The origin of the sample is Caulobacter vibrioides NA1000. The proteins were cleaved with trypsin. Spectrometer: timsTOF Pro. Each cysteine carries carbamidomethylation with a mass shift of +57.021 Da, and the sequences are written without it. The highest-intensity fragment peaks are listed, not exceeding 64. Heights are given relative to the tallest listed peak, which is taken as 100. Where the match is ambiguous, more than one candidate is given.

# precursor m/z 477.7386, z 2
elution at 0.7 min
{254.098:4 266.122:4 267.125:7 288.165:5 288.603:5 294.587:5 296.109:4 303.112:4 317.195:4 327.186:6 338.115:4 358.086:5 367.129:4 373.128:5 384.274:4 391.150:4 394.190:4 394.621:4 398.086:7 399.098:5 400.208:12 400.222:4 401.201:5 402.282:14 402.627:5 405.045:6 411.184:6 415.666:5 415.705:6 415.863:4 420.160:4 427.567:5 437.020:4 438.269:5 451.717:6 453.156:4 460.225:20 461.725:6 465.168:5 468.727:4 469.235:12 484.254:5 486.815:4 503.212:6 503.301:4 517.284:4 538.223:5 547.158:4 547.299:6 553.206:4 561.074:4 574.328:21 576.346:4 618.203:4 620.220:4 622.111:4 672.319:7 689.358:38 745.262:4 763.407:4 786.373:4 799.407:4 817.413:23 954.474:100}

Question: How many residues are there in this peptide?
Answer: 8 amino acid residues.

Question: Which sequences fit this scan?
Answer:
- HQN[+0.9840]GDKVR - 95%

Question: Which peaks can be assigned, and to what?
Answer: 266.122 (b2) | 384.274 (y3-18) | 400.208 (y7-18^2) | 402.282 (y3) | 420.160 (b4-18) | 468.727 (precursor-18^2) | 469.235 (precursor-17^2) | 553.206 (b5) | 574.328 (y5) | 672.319 (y6-17) | 689.358 (y6) | 799.407 (y7-18) | 817.413 (y7) | 954.474 (precursor)

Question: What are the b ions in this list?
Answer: b2 and b5.

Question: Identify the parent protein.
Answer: Cytokinin riboside 5'-monophosphate phosphoribohydrolase (CCNA_00853, A0A0H3C6P1), residues 94 to 101.

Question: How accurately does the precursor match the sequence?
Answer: Theoretical m/z = 477.7412, thus error = -5.5 ppm.